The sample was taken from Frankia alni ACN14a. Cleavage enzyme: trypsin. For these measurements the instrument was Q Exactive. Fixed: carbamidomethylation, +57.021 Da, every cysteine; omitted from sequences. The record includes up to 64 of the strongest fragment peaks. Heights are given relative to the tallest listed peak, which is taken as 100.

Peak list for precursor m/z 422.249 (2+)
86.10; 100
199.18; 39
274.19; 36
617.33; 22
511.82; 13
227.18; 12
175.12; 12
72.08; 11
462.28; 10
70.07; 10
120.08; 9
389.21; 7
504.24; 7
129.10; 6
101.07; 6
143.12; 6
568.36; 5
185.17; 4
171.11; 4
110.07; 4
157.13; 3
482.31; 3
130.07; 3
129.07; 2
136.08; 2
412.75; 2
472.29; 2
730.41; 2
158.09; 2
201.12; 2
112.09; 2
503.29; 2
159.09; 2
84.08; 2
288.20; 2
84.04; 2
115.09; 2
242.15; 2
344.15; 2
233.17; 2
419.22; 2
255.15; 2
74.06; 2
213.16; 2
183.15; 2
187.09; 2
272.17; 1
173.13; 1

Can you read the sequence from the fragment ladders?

The precursor at m/z 422.249 with charge 2+ has a neutral mass of 842.483 Da.

y ions, from the C-terminus, starting at water plus a proton (19.018):
y1 175.12: +156.10 = R
y2 274.19: +99.07 = V
y3 389.21: +115.02 = D
y4 504.24: +115.03 = D
y5 617.33: +113.09 = L/I
y6 730.41: +113.08 = L/I
Intact peptide (MH+) less the final y ion: 113.08 = L/I

The matching sequence is LLLDDVR, which has a calculated mass of 842.486 Da. The steps do not tell L from I, so the letters chosen there are not shown by the ladders.

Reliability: very high
Ion assignments: 72.08 = immonium V | 86.10 = immonium L/I | 112.09 = immonium R-NH3 | 158.09 = y1-NH3 | 175.12 = y1 | 199.18 = a2 | 227.18 = b2 | 274.19 = y2 | 344.15 = internal LDD | 389.21 = y3 | 504.24 = y4 | 617.33 = y5 | 730.41 = y6